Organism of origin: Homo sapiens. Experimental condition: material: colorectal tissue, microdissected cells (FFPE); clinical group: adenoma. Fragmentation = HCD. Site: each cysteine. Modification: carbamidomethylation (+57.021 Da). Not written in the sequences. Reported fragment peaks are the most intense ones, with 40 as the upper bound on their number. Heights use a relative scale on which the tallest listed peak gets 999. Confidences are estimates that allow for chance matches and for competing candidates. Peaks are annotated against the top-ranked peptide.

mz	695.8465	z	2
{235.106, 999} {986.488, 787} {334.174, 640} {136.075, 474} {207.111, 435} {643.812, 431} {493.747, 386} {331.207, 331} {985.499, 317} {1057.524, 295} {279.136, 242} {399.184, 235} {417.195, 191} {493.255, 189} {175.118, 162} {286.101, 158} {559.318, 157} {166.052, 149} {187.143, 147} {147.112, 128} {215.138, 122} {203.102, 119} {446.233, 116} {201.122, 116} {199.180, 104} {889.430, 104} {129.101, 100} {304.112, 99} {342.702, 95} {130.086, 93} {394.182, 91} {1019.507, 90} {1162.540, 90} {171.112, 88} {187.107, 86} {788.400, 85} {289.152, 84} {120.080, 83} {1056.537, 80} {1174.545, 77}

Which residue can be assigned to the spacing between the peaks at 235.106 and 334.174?
Gap: 99.068 | Match: valine (V) | Residue mass: 99.068

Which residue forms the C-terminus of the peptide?
R = arginine.

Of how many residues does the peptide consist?
13 residues.

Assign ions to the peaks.
175.118: y1 +R
331.207: y3 +GV
446.233: y4 +N[Deamidated]
559.318: y5 +L
889.430: y8 +TND
986.488: y9 +P
493.747: y9^2
1057.524: y10 +A
235.106: b2 +AY
334.174: b3 +V
207.111: a2
171.112: internal-VA
136.075: imm. Y

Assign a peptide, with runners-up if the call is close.
AYVAPTNDLN[Deamidated]GVR (confidence 0.99)

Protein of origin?
Clustered mitochondria protein homolog (CLUH, O75153), residues 445 to 457.